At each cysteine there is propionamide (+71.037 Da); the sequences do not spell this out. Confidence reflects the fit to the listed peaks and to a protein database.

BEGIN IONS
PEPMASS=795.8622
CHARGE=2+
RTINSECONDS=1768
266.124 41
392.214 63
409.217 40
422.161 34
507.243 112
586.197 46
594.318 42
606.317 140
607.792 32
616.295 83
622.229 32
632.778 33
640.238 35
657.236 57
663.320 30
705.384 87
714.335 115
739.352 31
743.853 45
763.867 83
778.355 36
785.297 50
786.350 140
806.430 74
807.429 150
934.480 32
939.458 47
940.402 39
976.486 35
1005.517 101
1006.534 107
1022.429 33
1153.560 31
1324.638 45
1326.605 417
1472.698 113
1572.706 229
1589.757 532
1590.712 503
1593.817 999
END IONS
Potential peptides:
#1 YTCM[Oxidation]AQTVVDSASK	very strong, 99%
Mods: oxidation on M4
Chemical formula: C65H107N17O25S2
Precursor error: +2.1 ppm
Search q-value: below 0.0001
Order not shown by the fragments: C3-M4, S11-K14
Peak labels: y4 (392.21) | y5 (507.24) | b4 (586.20) | y6 (606.32) | b5 (657.24) | y7 (705.38) | y13++ (714.34) | p-CH4SO++ (763.87) | b6 (785.30) | y8 (806.43) | y9 (934.48) | y10 (1005.52) | y12 (1326.61) | p (1590.71)

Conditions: This one is from Homo sapiens. Sample details: material: cerebral cortex; clinical group: Alzheimer disease; extract: sarkosyl-insoluble fraction. Proteins were subjected to digestion with trypsin. The spectra were recorded on timsTOF Pro.